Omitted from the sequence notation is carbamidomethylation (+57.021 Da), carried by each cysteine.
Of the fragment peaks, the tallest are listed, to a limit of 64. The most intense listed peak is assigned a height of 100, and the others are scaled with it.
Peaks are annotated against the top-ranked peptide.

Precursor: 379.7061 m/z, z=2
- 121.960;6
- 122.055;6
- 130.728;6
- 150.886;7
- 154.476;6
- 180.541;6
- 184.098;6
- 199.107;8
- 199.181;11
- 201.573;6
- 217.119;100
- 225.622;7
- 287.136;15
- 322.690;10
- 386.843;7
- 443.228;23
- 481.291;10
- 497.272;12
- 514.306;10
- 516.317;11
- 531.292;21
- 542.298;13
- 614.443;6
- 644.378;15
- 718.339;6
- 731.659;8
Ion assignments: 217.119 = y2, 443.228 = b5, 287.136 = b3, 542.298 = b6, 199.107 = y2-18
ID: TGQVGVPT, weak

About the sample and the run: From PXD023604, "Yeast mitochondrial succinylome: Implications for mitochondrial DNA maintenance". In terms of species, the sample is from Saccharomyces cerevisiae. Recorded for this sample: material: mitochondria (mitoplasts); genotype: wild type; extract: anti-succinyllysine enrichment. Protease: trypsin. The instrument was LTQ Orbitrap Elite, and the fragmentation method was HCD.